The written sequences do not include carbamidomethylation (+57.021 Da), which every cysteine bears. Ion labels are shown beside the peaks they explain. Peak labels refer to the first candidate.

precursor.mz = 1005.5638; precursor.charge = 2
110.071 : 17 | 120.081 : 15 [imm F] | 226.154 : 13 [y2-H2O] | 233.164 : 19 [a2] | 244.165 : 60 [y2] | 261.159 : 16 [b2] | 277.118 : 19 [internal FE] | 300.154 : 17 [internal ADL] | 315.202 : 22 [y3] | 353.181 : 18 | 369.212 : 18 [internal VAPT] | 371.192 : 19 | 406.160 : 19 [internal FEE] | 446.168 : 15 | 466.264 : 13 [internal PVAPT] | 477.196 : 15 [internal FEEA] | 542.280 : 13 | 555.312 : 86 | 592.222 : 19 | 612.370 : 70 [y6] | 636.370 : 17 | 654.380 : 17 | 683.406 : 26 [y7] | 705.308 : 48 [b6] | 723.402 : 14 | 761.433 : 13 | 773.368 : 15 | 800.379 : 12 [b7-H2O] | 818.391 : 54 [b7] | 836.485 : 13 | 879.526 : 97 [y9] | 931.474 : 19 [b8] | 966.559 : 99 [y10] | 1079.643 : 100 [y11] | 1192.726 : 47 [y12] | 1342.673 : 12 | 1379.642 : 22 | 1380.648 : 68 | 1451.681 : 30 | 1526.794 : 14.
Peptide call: IFEEADLILSPVAPTVAPK (prob. 0.99)
Modified residues: none
Molecular formula: C94H152N20O28
Calculated mass: 2009.1085 Da
Mass error: +2.3 ppm
Explained intensity: 66%
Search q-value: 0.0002
Order not shown by the fragments: I1-F2, E3-D6, P11-V12, P14-V16, P18-K19

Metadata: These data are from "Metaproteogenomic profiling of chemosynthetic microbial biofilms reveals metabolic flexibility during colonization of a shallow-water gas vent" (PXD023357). Cleavage enzyme: trypsin.